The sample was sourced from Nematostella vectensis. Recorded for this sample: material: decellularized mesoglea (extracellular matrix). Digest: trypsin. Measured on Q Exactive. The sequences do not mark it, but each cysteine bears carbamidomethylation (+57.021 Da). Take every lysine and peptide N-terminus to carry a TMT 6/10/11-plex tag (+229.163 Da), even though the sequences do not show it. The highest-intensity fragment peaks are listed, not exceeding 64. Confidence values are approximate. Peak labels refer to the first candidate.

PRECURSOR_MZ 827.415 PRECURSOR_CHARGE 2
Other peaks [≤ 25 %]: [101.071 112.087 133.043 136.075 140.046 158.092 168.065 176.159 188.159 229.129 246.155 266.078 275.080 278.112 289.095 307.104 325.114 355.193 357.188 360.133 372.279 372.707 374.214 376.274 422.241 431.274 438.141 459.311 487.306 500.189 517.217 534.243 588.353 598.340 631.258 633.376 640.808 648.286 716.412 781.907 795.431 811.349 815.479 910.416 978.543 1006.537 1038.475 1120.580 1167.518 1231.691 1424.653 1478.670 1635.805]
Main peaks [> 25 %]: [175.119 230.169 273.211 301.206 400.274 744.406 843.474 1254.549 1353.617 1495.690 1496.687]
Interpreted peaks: 101.071 -> immonium Q; 112.087 -> immonium R-NH3; 133.043 -> immonium C(cam); 136.075 -> immonium Y; 158.092 -> y1-NH3; 175.119 -> y1; 229.129 -> y2-NH3; 230.169 -> whole tag; 246.155 -> y2; 273.211 -> a1; 275.080 -> int NC; 278.112 -> int YN; 289.095 -> int CQ; 301.206 -> b1; 357.188 -> y3-NH3; 360.133 -> int CQA; 372.279 -> a2; 374.214 -> y3; 400.274 -> b2; 438.141 -> int YNC; 459.311 -> a3; 487.306 -> b3; 517.217 -> y4-NH3; 534.243 -> y4; 598.340 -> b4-H2O; 631.258 -> y5-NH3; 648.286 -> y5; 716.412 -> a5; 744.406 -> b5; 811.349 -> y6; 815.479 -> a6; 843.474 -> b6; 910.416 -> y7; 978.543 -> a7; 1006.537 -> b7; 1038.475 -> y8; 1120.580 -> b8; 1167.518 -> y9; 1254.549 -> y10; 1353.617 -> y11
Call: AVSEQVYNCQAR
Match probability: 0.99
Mods: only the fixed ones; Molecular formula: C66[13C]4H113N20[15N]O23S; Intensity explained: 68%; Bonds covered: 11 of 11; Taxon: Nematostella vectensis